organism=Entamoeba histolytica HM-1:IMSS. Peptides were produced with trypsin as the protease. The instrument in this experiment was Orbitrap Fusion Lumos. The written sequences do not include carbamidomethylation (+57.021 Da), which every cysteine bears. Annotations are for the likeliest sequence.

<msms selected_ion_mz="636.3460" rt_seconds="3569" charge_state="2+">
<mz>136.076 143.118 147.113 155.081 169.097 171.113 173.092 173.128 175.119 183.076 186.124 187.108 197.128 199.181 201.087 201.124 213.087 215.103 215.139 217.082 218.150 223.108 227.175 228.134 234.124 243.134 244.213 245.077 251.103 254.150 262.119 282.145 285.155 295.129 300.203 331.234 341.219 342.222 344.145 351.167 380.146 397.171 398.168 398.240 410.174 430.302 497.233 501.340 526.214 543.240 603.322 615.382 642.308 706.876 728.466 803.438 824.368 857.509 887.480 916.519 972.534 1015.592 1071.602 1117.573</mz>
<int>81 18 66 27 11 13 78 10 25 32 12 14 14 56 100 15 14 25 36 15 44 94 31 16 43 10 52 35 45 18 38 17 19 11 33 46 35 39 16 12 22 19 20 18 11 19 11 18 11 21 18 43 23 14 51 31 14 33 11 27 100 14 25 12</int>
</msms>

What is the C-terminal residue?
K, lysine.

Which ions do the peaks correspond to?
y1+ +K (147.113); y2+ +A (218.150); y3+ +I (331.234); y4+ +V (430.302); y5+ +A (501.340); y6+ +N (615.382); y7+ +L (728.466); y8+ +E (857.509); y9+ +D (972.534); y10+ +V (1071.602); b2+ +EA (201.087); y2-NH3+ (201.124); b2-H2O+ (183.076); b3-H2O+ (282.145); b4-H2O+ (397.171); b5-H2O+ (526.214); a2+ (173.092); internal-NAV (285.155); internal-VDE (344.145); internal-LNAV (398.240)

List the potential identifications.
{"EAVDELNAVIAK": "very high"}

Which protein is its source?
Heat shock protein 70, putative (EHI_064470, C4M0B6), residues 330 to 341.

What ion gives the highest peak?
m/z 201.087 is labelled b2+, which refers to the first 2 residues (EA), charge 1+.

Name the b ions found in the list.
b2.

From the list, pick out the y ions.
y1, y2, y3, y4, y5, y6, y7, y8, y9 and y10.